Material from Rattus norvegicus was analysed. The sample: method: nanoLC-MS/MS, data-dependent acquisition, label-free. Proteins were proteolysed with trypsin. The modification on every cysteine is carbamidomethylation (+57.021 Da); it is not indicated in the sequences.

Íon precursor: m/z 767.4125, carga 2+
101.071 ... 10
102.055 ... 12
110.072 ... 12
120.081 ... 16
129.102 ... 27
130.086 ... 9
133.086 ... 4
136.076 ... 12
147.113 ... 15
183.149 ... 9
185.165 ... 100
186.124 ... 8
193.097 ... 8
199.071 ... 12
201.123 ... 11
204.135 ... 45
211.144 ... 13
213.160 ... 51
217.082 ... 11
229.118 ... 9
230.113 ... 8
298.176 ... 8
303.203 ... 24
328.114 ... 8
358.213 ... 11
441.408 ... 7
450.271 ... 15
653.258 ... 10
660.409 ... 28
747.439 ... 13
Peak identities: y1 +K at 147.113, y2 +G at 204.135, y3 +V at 303.203, y4 +F at 450.271, y6 +PL at 660.409, y7 +S at 747.439, b2 +IV at 213.160, y1-H2O at 129.102, y1-NH3 at 130.086, y2-H2O at 186.124, a2 at 185.165, internal PL-CO at 183.149, internal ES-H2O at 199.071, internal VE-CO at 201.123, internal PL at 211.144, internal ES at 217.082, internal VE at 229.118, internal TQ at 230.113, internal SPL at 298.176, internal PLF at 358.213, immonium Q at 101.071, immonium E at 102.055, immonium F at 120.081
ID: IVESETQSPLFVGK
Probability correct: 99%
Modifications: none; Molecular formula: C69H112N16O23; Error: +1.2 ppm; Intensity explained: 88%; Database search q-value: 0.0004; Protein match: Alpha-1-antiproteinase (Serpina1, P17475); Location: 392-405; Organism: Rattus norvegicus; Residues whose order the peaks leave open: I1-V2, E3-Q7, P9-L10